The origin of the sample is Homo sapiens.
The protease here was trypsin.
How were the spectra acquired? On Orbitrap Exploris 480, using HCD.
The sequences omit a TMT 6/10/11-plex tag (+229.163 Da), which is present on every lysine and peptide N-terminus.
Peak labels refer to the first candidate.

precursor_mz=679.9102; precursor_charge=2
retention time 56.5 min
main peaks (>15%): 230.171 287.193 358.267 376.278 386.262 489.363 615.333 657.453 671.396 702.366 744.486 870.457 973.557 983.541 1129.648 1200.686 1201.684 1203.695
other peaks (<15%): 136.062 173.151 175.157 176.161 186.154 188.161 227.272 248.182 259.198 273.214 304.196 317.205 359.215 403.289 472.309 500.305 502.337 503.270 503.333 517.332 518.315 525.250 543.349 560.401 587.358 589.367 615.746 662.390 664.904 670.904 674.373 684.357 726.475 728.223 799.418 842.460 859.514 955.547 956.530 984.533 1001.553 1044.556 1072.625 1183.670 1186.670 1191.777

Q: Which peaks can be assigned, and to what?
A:
- 376.278: y1 +K
- 489.363: y2 +L
- 560.401: y3 +A
- 657.453: y4 +P
- 744.486: y5 +S
- 859.514: y6 +D
- 973.557: y7 +N
- 1072.625: y8 +V
- 287.193: b1 +G
- 386.262: b2 +V
- 500.305: b3 +N
- 615.333: b4 +D
- 702.366: b5 +S
- 799.418: b6 +P
- 870.457: b7 +A
- 983.541: b8 +L
- 726.475: y5-H2O
- 955.547: y7-H2O
- 956.530: y7-NH3
- 684.357: b5-H2O
- 259.198: a1
- 358.267: a2
- 472.309: a3
- 674.373: a5
- 842.460: a7
- 670.904: parent-H2O^2
- 671.396: parent-NH3^2
- 230.171: cleaved tag

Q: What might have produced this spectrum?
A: GVNDSPALK (prob. 99%)

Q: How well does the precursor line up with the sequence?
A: Against the calculated m/z of 679.9058, the error is +6.4 ppm.

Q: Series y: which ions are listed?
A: y1, y2, y3, y4, y5, y6, y7 and y8.

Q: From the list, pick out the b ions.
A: b1, b2, b3, b4, b5, b6, b7 and b8.

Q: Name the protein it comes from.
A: Sodium/potassium-transporting ATPase subunit alpha-1 (ATP1A1, P05023), residues 718 to 726; the same sequence is also encoded elsewhere (other genes: 5).